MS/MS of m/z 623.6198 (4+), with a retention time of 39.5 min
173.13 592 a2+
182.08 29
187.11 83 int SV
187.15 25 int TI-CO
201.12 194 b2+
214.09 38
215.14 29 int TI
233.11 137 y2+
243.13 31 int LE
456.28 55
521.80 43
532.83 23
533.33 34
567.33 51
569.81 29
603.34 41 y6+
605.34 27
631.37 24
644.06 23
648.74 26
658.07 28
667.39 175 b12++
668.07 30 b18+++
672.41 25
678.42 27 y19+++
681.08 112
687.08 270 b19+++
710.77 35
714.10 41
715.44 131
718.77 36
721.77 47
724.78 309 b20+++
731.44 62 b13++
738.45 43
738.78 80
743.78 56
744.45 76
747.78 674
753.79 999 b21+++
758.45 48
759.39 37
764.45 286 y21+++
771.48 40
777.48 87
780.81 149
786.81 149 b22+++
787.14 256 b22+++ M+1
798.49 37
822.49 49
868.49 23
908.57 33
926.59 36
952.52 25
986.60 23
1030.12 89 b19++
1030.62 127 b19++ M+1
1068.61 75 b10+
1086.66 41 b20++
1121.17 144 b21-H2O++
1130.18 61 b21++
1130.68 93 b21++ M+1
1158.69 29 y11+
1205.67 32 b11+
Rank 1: SLEELRVAGIHKKVARTIGISVD
Assignment confidence: 99%
Other candidates: none close
Modified residues: none; Formula: C109H191N33O33; Share of listed intensity explained: 65%; Protein match: Large ribosomal subunit protein eL13 (RPL13, P26373); Protein positions: 77-99; Protein's organism: Homo sapiens; Stretches of unproven order: S1-L2, L5-I10, V14-T17

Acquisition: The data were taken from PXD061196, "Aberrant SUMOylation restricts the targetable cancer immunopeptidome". Sample source (organism): Homo sapiens. The study asks how aberrant SUMOylation shapes the HLA class-I immunopeptidome of lymphoma and other cancer cells. A panel of lymphoma cell lines was profiled by HLA-I ligandomics, and selected lines were treated with the SUMOylation inhibitor subasumstat (TAK-981), IFN-gamma or both. This deposit holds a single HLA class-I ligand run from one untreated panel cell line. Sample conditions: strain: Karpas-1106P; material: cells (cell line); health: primary mediastinal large B-cell lymphoma; extract: HLA class-I bound peptides (W6/32 immunopurification). The peptides were analyzed without enzymatic digestion. MS/MS on Q Exactive, fragmentation by HCD.